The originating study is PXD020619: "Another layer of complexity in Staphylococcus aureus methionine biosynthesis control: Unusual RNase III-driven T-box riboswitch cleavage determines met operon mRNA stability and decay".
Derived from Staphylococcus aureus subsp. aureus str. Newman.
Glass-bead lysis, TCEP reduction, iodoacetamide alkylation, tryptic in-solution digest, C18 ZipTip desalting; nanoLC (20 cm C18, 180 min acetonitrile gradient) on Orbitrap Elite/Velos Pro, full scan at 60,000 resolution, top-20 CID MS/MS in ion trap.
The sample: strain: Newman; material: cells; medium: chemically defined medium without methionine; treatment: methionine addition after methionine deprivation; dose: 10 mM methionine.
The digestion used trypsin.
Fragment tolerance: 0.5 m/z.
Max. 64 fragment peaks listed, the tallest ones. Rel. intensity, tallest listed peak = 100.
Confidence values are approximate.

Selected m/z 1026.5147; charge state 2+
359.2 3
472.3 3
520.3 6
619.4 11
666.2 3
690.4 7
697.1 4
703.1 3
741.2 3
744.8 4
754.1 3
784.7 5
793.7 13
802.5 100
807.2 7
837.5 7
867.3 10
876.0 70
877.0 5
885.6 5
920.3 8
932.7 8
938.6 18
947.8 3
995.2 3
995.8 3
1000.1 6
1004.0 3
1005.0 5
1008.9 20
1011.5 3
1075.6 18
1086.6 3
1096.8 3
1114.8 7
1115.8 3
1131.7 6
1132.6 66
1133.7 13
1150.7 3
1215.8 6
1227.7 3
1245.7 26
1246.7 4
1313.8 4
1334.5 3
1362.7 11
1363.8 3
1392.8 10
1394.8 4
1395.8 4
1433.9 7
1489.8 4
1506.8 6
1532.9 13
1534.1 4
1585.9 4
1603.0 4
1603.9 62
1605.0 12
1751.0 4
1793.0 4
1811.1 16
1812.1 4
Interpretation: STIFPNFIGHTFAVYDGR(+10)
Probability correct: 99%
Lower-ranked matches: nothing close
Elemental formula: C90[13C]6H136N20[15N]4O26
Calculated monoisotopic mass: 2051.0140 Da
Explained intensity: 81%
Marked peaks: y(4) at 520.3, y(5) at 619.4, y(6) at 690.4, y(12)++ at 697.1, y(13)++ at 754.1, y(14)-H2O++ at 793.7, y(14)++ at 802.5, y(7) at 837.5, y(15)-H2O++ at 867.3, y(15)++ at 876.0, y(16)++ at 932.7, y(8) at 938.6, y(9) at 1075.6, b(10) at 1114.8, b(10) M+1 at 1115.8, y(10) at 1132.6, y(10) M+1 at 1133.7, b(11) at 1215.8, y(11)-H2O at 1227.7, y(11) at 1245.7, y(11) M+1 at 1246.7, b(12) at 1362.7, b(12) M+1 at 1363.8, y(12) at 1392.8, b(13) at 1433.9, y(13)-NH3 at 1489.8, y(13) at 1506.8, b(14) at 1532.9, b(14) M+1 at 1534.1, y(14)-H2O at 1585.9, y(14) at 1603.9, y(14) M+1 at 1605.0, y(15) at 1751.0, b(16)-H2O at 1793.0, b(16) at 1811.1, b(16) M+1 at 1812.1